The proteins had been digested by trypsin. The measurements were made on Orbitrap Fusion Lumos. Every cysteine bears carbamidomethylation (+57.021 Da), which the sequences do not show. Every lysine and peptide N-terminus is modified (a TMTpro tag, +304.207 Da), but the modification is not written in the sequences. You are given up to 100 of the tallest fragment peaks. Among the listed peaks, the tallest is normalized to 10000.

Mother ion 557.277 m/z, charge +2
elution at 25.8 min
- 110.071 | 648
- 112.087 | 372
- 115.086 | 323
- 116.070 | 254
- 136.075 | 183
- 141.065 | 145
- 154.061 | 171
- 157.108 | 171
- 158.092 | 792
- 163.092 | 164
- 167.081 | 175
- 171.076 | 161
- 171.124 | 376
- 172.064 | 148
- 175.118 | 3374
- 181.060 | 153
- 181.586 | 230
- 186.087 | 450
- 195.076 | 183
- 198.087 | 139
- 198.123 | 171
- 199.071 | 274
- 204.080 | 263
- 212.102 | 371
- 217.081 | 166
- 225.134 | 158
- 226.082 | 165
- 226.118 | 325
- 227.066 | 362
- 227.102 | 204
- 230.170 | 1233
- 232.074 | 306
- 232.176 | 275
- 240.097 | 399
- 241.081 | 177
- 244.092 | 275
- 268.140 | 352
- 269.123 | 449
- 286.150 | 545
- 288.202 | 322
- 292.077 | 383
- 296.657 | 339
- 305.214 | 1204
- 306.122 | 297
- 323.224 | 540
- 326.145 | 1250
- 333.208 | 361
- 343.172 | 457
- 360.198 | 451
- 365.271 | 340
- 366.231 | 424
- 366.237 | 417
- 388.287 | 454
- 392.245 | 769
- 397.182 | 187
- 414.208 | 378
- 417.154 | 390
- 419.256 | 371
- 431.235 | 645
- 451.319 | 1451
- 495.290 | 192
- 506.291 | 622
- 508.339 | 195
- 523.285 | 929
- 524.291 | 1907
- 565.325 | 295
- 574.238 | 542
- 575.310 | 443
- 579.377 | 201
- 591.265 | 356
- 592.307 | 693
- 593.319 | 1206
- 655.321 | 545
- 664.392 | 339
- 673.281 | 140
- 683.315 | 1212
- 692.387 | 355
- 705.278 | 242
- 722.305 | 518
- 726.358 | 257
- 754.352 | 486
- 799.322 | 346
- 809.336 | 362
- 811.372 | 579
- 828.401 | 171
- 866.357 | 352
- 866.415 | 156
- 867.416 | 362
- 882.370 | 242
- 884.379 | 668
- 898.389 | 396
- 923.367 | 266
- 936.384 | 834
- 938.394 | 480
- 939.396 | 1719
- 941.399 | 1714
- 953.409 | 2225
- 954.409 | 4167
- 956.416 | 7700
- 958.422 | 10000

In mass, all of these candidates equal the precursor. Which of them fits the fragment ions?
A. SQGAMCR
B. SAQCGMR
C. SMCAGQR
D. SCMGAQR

C, SMCAGQR. Matches among the b and y ions: 3 for A, 4 for B, 10 for C and 6 for D.

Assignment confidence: 99%
Ions assigned: Imm-R-NH3 = 112.087, y1-H2O+ = 157.108, y1-NH3+ = 158.092, y1+ = 175.118, y2-NH3+ = 286.150, whole tag = 305.214, y3-NH3+ = 343.172, y3+ = 360.198, b1+ = 392.245, y4-NH3+ = 414.208, y4+ = 431.235, a2+ = 495.290, b2+ = 523.285, y5-NH3+ = 574.238, y5+ = 591.265, a3+ = 655.321, b3+ = 683.315, y6-NH3+ = 705.278, y6+ = 722.305, a4+ = 726.358, b4+ = 754.352, b5+ = 811.372